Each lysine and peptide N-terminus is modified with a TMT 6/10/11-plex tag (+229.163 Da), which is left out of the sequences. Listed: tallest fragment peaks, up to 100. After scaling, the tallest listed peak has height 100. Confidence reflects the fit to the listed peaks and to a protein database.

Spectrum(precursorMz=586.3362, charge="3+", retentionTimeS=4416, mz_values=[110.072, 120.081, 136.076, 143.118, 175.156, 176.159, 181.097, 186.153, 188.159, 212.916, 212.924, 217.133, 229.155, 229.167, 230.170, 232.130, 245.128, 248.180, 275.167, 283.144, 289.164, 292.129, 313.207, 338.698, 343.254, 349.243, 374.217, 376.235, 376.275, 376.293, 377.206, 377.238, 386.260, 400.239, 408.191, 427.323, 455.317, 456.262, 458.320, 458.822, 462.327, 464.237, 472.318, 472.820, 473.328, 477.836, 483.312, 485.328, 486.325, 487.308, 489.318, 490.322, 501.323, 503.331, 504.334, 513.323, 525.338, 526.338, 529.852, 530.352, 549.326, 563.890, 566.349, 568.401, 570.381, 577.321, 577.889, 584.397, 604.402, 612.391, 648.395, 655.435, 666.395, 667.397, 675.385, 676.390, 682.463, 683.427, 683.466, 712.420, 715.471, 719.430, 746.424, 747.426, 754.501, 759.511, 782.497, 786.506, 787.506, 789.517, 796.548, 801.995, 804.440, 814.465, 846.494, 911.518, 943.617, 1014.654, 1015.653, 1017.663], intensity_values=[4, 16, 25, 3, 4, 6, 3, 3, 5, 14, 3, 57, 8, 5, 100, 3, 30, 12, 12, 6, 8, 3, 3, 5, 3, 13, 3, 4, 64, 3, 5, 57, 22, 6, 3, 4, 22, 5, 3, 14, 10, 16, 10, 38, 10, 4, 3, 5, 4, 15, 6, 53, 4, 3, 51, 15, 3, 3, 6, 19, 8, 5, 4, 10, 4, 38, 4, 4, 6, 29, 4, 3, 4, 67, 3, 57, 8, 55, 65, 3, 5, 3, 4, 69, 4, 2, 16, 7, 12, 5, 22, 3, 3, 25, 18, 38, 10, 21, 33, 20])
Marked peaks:
ion	m/z
y1	376.275
y2	504.334
y3	667.397
y4	814.465
y5	911.518
y5^2	456.262
b1	377.206
b2	464.237
b3	577.321
b4	676.390
b5	747.426
b6	846.494
y2-18	486.325
y2-17	487.308
b2-64	400.239
b3-64	513.323
b4-64	612.391
b5-64	683.427
b6-64	782.497
a3	549.326
a4	648.395
a5	719.430
internal-PFY	408.191
Imm-F	120.081
Imm-Y	136.076
intact tag	230.170
Peptide: M[Oxidation]SLVAVPFYQK
Confidence: secure
Modified residues: oxidation on M1
Molecular formula: C77[13C]8H135N15[15N]2O20S
Precursor error: -7.5 ppm
Intensity explained: 49%
Neutral mass: 1755.987 Da
Order not fixed by the main ion series: none

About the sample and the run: The biological material was derived from Equus caballus. Experimental condition: strain: Warmblood; material: gluteus medius muscle; mixed groups: myofibrillar myopathy and control horses in one TMT10 set; extract: RIPA buffer protein extract, tryptic peptides. The digestion used trypsin. Data acquired on Q Exactive HF.